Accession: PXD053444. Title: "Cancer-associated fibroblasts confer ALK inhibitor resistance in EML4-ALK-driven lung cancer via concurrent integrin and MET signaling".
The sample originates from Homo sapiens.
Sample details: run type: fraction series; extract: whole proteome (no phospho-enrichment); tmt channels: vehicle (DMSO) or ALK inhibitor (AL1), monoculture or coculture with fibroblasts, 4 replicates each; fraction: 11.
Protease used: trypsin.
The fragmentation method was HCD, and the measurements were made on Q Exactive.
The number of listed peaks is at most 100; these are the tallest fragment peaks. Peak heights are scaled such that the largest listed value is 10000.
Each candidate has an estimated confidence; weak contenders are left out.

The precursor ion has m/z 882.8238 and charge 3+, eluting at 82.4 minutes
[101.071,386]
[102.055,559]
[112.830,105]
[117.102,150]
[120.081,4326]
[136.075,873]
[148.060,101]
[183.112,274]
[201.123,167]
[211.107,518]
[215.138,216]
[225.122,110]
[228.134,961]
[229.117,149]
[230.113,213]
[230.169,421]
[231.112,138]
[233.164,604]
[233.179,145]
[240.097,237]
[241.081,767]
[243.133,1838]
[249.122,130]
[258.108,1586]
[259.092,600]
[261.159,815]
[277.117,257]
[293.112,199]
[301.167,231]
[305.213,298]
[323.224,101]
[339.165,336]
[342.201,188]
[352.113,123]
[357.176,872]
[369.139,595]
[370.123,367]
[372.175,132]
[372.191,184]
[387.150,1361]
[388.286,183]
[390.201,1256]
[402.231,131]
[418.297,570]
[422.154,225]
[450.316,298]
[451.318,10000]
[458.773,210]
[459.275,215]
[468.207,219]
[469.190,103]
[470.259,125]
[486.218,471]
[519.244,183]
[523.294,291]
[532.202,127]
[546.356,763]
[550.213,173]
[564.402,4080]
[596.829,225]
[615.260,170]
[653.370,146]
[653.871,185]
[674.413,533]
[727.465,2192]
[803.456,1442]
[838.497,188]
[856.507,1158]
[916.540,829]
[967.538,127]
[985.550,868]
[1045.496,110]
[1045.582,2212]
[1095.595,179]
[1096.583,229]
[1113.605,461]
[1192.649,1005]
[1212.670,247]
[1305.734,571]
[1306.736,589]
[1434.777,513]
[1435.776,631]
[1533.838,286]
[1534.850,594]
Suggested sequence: (+304.21)-LQQELEFLEVQEEYIK(+304.21) (high, 99%)
Modified residues: a TMTpro tag on the N-terminus and a TMTpro tag on K16; Elemental formula: C109[13C]14H194N22[15N]4O37; Calculated monoisotopic mass: 2645.4449 Da; Share of listed intensity explained: 91%; Bond coverage: 15 of 15; Taxon: Homo sapiens; Observed mass: 2645.450 Da
Peaks accounted for: y1 451.318; y2 564.402; y3 727.465; y4 856.507; y5 985.550; y6 1113.605; y7 1212.670; b1 418.297; b2 546.356; b3 674.413; b4 803.456; b5 916.540; b6 1045.582; b7 1192.649; b8 1305.734; b9 1434.777; b10 1533.838; y4-H2O 838.497; y5-H2O 967.538; y6-H2O 1095.595; y6-NH3 1096.583; EV-CO internal 201.123; EV-H2O internal 211.107; EL-CO internal 215.138; EL-H2O internal 225.122; VQ internal 228.134; EV internal 229.117; QE-CO internal 230.113; FL-CO internal 233.164; QE-H2O internal 240.097; EE-H2O internal 241.081; EL internal 243.133; EF-CO internal 249.122; QE internal 258.108; EE internal 259.092; FL internal 261.159; EF internal 277.117; EY internal 293.112; EVQ-H2O internal 339.165; LEV internal 342.201; EVQ internal 357.176; QEE-H2O internal 369.139; ELE internal 372.175; LEF-H2O internal 372.191; QEE internal 387.150; LEF internal 390.201; EEY internal 422.154; LEVQ internal 470.259; EVQE internal 486.218; ELEF internal 519.244; QEEY internal 550.213; immonium Q 101.071; immonium E 102.055; immonium F 120.081; immonium Y 136.075; intact tag 305.213; b8 isotope 1306.736; b9 isotope 1435.776